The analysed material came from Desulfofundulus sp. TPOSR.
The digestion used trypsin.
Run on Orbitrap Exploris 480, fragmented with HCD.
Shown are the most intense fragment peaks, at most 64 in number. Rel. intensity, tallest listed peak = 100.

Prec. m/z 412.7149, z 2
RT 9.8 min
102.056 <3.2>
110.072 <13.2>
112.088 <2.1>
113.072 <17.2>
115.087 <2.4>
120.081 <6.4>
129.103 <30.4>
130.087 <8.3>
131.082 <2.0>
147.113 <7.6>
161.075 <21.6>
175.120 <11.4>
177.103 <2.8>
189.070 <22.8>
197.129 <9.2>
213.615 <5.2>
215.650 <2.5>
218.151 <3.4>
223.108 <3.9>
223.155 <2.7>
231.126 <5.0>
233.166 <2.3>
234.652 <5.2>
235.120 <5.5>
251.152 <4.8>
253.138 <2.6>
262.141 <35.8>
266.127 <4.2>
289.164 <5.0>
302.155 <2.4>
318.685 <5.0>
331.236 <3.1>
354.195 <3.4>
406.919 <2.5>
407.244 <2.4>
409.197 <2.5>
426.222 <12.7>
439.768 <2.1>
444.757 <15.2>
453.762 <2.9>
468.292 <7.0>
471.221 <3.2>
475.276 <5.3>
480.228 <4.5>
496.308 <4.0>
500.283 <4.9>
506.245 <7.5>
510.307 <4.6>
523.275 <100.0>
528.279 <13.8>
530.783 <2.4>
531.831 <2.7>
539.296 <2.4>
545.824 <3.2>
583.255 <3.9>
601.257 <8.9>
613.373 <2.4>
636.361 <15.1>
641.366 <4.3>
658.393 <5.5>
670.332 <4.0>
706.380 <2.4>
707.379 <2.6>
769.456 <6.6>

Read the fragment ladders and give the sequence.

Precursor m/z 412.7149, charge 2+, neutral mass 823.415 Da.

y ladder from the C-terminus, baseline water + proton = 19.018:
y1 175.120: +156.102 = R
y2 289.164: +114.044 = N
y3 426.222: +137.058 = H
y4 523.275: +97.053 = P
y5 636.361: +113.086 = L/I
Whole peptide (MH+) minus the last y ion: 188.06 = a gap that could be G + M, or S + T

b series, N-terminal end first, starting from the mass of a proton (1.007):
b2 189.070: +188.063 = a gap that could be G + M, or S + T
b3 302.155: +113.085 = L/I

From these steps alone: <188.063>LPHNR. Leu and Ile weigh the same, so both are written L.

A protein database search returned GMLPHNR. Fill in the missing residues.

188.063: GM, 188.062 by calculation
The whole peptide comes to 823.412 Da, against 823.415 measured.

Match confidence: firm
Peaks accounted for:
| m/z | ion |
|---|---|
| 523.275 | y4 |
| 262.141 | y4++ |
| 189.070 | b2 |
| 161.075 | a2 |
| 636.361 | y5 |
| 110.072 | imm H |
| 426.222 | y3 |
| 175.120 | y1 |
| 506.245 | y4-NH3 |
| 235.120 | int(PH) |
| 289.164 | y2 |
| 318.685 | y5++ |
| 409.197 | y3-NH3 |
| 302.155 | b3 |
| 112.088 | imm R-NH3 |